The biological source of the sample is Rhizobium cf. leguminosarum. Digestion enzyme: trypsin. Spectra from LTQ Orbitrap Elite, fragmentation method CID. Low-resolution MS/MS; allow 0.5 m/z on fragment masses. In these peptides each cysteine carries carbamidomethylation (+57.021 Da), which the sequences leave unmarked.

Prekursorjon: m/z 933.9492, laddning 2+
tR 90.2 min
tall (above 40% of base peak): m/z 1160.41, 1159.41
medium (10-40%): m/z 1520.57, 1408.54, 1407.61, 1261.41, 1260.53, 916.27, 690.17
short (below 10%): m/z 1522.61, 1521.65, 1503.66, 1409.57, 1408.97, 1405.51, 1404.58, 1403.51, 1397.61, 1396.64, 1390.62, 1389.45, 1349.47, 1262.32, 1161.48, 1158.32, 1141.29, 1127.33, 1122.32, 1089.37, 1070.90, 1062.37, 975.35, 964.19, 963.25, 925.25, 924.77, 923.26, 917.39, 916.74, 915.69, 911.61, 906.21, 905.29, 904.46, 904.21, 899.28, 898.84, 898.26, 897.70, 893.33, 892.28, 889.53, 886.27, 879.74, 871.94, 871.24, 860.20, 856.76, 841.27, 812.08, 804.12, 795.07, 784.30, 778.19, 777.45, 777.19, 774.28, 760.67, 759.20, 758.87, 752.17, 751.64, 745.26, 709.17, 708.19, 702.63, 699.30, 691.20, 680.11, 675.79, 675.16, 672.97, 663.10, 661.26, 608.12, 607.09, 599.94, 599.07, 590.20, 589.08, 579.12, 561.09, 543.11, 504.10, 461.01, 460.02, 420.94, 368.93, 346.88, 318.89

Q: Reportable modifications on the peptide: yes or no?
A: Modifications to report: none.

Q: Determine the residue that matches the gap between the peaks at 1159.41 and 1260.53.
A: Peak-to-peak difference 101.12; matches threonine (T), residue mass 101.05.

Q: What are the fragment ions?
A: 561.09 y5; 892.28 y8 +DTD; 963.25 y9 +A; 1159.41 y11 +PV; 1260.53 y12 +T; 1407.61 y13 +F; 1520.57 y14 +I; 346.88 b2 +WC; 460.02 b3 +I; 607.09 b4 +F; 708.19 b5 +T; 904.21 b7 +PV; 975.35 b8 +A; 759.20 y7-H2O; 1389.45 y13-H2O; 1503.66 y14-NH3; 589.08 b4-H2O; 690.17 b5-H2O; 886.27 b7-H2O; 318.89 a2; 579.12 a4; 680.11 a5; 461.01 b3+i; 608.12 b4+i; 691.20 b5-H2O+i; 709.17 b5+i; 893.33 y8+i; 964.19 y9+i; 1160.41 y11+i; 1261.41 y12+i; 1408.54 y13+i; 1521.65 y14+i

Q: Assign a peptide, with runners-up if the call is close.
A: WCIFTPVADTDETALK
Probability: 0.99

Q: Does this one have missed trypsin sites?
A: No.